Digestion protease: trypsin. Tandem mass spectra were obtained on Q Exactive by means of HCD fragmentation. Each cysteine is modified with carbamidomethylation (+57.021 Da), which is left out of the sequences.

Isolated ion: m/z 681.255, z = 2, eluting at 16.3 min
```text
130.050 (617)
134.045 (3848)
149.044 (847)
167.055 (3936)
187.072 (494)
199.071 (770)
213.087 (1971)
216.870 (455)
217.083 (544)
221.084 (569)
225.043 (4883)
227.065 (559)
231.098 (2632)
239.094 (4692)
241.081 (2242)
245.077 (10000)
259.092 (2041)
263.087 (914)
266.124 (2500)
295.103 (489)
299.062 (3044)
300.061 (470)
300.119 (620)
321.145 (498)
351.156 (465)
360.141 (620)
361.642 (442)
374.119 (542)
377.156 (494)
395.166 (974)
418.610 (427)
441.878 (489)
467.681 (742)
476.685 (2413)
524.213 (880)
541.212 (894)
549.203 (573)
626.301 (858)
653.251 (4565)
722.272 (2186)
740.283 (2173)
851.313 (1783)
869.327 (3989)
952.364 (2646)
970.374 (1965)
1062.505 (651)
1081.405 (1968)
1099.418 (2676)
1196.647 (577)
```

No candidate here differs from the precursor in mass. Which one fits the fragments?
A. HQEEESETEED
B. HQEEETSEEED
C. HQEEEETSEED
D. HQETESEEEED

The peptide is HQEEESETEED (A).

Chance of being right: 0.99
Peak identities: 245.077 is y2-H2O, 653.251 is b5, 869.327 is b7, 134.045 is y1, 1099.418 is b9, 952.364 is b8-H2O, 231.098 is internal ET, 266.124 is b2, 476.685 is b8-H2O(2+), 241.081 is internal EE-H2O, 722.272 is b6-H2O, 740.283 is b6, 259.092 is internal EE, 213.087 is internal ET-H2O, 1081.405 is b9-H2O, 970.374 is b8, 851.313 is b7-H2O, 395.166 is b3, 263.087 is y2, 541.212 is b9-H2O(2+), 524.213 is b4, 199.071 is internal ES-H2O, 360.141 is internal ETE, 217.083 is internal ES, 374.119 is y3-H2O, 377.156 is b3-H2O, 361.642 is b6-H2O(2+)